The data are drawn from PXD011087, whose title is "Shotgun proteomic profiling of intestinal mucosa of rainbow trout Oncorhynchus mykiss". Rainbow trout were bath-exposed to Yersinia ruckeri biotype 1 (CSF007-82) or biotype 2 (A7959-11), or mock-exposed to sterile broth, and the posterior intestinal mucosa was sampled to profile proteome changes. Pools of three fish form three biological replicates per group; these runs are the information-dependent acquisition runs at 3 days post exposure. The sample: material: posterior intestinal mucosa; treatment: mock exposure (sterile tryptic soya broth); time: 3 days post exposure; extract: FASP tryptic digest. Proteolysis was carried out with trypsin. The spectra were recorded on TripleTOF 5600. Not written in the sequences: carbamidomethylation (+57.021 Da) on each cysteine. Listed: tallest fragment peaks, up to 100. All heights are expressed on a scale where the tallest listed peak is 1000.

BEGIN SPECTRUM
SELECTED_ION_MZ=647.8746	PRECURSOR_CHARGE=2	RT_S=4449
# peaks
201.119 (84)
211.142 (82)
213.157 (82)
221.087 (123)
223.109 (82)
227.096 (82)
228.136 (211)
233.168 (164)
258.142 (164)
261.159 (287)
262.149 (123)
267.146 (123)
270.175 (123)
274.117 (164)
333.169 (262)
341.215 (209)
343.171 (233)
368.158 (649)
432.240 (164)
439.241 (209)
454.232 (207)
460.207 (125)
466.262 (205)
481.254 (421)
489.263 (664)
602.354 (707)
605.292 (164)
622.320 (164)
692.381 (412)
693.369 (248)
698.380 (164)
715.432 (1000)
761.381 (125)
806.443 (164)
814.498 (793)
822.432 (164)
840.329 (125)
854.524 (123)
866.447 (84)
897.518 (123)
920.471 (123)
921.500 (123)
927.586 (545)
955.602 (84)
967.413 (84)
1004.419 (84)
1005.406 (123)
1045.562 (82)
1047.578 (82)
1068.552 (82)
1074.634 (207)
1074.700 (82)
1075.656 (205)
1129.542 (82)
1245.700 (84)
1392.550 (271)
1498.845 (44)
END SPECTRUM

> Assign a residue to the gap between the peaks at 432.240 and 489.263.
Observed 57.023, residue mass 57.021, matched to glycine (G).

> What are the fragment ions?
y3	333.169
y4	432.240
y5	489.263
y6	602.354
y7	715.432
y8	814.498
y9	927.586
y10	1074.634
b2	221.087
b3	368.158
y2-H2O	258.142
int(LV)	213.157
int(FL)	261.159

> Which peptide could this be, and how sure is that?
#1 GYFLVILGVGEK [0.99]

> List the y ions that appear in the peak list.
y3, y4, y5, y6, y7, y8, y9 and y10.